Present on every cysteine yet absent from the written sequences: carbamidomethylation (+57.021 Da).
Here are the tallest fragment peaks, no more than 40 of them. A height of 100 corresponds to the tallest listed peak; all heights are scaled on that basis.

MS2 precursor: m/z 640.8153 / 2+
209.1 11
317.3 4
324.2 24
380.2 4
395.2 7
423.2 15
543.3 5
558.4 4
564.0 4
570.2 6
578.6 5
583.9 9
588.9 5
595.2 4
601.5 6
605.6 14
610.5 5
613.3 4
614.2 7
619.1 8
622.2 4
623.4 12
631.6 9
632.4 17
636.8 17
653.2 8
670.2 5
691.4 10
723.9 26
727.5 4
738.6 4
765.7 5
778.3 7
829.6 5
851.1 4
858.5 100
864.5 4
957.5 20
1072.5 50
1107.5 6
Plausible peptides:
1. AHDVPETVDAAR, high, 99%
Mods: none | Theoretical neutral mass: 1279.6157 Da | Error: +0.3 ppm | Backbone bonds with an ion: 5 of 11 | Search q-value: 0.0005 | Order not shown by the fragments: P5-D9, A10-R12
Ion assignments:
209.1 11 b2
317.3 4 y3
324.2 24 b3
380.2 4 unassigned
395.2 7 a4
423.2 15 b4
543.3 5 unassigned
558.4 4 unassigned
564.0 4 unassigned
570.2 6 unassigned
578.6 5 unassigned
583.9 9 unassigned
588.9 5 unassigned
595.2 4 unassigned
601.5 6 unassigned
605.6 14 y11 2+
610.5 5 unassigned
613.3 4 unassigned
614.2 7 unassigned
619.1 8 unassigned
622.2 4 unassigned
623.4 12 unassigned
631.6 9 unassigned
632.4 17 unassigned
636.8 17 unassigned
653.2 8 unassigned
670.2 5 unassigned
691.4 10 unassigned
723.9 26 unassigned
727.5 4 unassigned
738.6 4 unassigned
765.7 5 unassigned
778.3 7 unassigned
829.6 5 unassigned
851.1 4 unassigned
858.5 100 y8
864.5 4 unassigned
957.5 20 y9
1072.5 50 y10
1107.5 6 unassigned

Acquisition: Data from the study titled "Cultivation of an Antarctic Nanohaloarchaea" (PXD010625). Experimental condition: run type: fraction series; organism: Candidatus Nanohaloarchaeum antarcticus with Halorubrum lacusprofundi (enrichment co-culture); material: cells (whole cell protein extract); extract: SDS-PAGE gel slice, in-gel trypsin digest; fraction: gel slice below 52 kDa. The protease here was trypsin. The data come from Orbitrap Fusion Lumos. MS2 resolution: low (0.5 m/z tolerance).